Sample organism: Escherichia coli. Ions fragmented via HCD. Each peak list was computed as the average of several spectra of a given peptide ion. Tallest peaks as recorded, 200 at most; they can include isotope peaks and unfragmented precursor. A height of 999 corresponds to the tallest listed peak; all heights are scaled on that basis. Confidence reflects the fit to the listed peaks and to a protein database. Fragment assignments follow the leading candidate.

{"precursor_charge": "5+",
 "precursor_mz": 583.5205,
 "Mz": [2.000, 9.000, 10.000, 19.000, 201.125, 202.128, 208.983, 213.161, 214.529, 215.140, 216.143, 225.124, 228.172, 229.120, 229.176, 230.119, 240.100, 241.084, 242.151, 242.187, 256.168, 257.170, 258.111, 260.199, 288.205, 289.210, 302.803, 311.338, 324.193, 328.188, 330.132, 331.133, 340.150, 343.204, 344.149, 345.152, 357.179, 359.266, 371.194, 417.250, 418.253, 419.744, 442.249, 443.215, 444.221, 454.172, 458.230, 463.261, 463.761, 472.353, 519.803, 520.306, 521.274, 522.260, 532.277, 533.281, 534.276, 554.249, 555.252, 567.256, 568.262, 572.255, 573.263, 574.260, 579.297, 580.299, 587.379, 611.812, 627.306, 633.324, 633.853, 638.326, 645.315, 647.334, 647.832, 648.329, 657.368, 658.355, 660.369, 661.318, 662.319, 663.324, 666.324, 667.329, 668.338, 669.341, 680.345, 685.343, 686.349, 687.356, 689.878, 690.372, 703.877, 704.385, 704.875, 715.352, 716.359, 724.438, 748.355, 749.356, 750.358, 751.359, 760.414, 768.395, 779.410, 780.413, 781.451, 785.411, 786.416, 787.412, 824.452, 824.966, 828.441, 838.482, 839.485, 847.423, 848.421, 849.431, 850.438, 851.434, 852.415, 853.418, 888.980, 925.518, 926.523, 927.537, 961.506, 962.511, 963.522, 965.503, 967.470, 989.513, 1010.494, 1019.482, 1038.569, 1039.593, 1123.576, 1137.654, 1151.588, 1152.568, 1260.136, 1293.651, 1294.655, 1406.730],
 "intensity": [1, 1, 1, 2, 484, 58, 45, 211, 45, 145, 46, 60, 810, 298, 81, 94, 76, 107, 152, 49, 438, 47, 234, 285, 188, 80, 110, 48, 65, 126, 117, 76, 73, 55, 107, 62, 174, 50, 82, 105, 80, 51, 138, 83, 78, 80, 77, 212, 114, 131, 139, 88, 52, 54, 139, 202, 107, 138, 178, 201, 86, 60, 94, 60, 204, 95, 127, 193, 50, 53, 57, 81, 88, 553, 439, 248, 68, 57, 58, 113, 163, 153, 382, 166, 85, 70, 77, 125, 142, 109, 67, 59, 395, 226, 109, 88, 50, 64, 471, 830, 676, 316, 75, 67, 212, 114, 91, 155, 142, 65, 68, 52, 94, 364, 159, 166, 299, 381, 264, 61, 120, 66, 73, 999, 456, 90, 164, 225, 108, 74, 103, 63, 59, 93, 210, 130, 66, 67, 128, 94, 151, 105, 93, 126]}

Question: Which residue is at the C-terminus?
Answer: It is lysine (K).

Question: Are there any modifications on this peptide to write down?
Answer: Yes, the following: carbamidomethylation on the N-terminus.

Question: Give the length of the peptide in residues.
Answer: 25 residues long.

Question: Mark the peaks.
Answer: 260.199 y2 +LK, 359.266 y3 +V, 472.353 y4 +L, 587.379 y5 +D, 724.438 y6 +H, 242.151 y6(3+), 781.451 y7 +G, 838.482 y8 +G, 419.744 y8(2+), 925.518 y9 +S, 463.261 y9(2+), 1038.569 y10 +I, 519.803 y10(2+), 1137.654 y11 +V, 633.853 y12(2+) +E, 256.168 b2 +(+57.02)-VV, 442.249 b3 +W, 579.297 b4 +H, 849.431 b6 +NR, 611.812 b9(2+) +PFE, 1293.651 b10 +A, 647.334 b10(2+), 1406.730 b11 +I, 703.877 b11(2+), 760.414 b12(2+) +I, 824.452 b13(2+) +Q, 888.980 b14(2+) +E, 242.187 y2-H2O, 638.326 b10-H2O(2+), 228.172 a2, 201.125 IS internal, 213.161 VI internal, 229.120 EV internal, 230.119 QE-CO internal, 240.100 QE-H2O internal, 258.111 QE internal, 328.188 DLV internal, 357.179 QEV internal, 371.194 IQE internal, 202.128 IS internal 13C, 229.176 a2 13C, 257.170 b2 13C, 463.761 y9(2+) 13C, 520.306 y10(2+) 13C, 580.299 b4 13C, 647.832 b10(2+) 13C, 648.329 b10(2+) 13C2, 704.385 b11(2+) 13C, 704.875 b11(2+) 13C2, 824.966 b13(2+) 13C, 839.485 y8 13C, 850.438 b6 13C, 851.434 b6 13C2, 926.523 y9 13C, 927.537 y9 13C2, 1294.655 b10 13C

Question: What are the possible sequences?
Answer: (+57.02)-VVWHNRPFEAIIQEVISGGHDLVLK
Confidence in the match: 0.98

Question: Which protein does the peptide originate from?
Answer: Universal stress protein E (uspE, P0AAC0), residues 90 to 114.